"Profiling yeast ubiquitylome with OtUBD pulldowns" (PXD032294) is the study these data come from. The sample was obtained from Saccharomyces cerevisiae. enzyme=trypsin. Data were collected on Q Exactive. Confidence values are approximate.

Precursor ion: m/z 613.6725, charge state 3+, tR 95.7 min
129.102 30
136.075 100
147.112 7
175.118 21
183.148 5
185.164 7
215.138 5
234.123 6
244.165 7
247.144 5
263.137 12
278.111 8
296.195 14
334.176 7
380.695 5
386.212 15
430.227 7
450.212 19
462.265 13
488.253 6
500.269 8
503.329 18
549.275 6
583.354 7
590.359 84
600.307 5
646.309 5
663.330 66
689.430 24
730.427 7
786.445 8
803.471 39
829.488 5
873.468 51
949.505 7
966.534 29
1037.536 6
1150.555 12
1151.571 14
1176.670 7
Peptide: KEEIYPLYNVSSLRK (high)
Mass error: +1.0 ppm
Bonds covered: 9 of 14
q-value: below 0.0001
Protein: tRNA (guanine-N(7)-)-methyltransferase non-catalytic subunit TRM82 (TRM82, Q03774)
Taxon: Saccharomyces cerevisiae
Identified fragments:
y1	147.112
y4	503.329
y5	590.359
y6	689.430
y7	803.471
y8	966.534
y10	1176.670
b4	500.269
b5	663.330
b6++	380.695
b7	873.468
y1-H2O	129.102
y7-NH3	786.445
y8-NH3	949.505
b5-NH3	646.309
int YN	278.111
immonium Y	136.075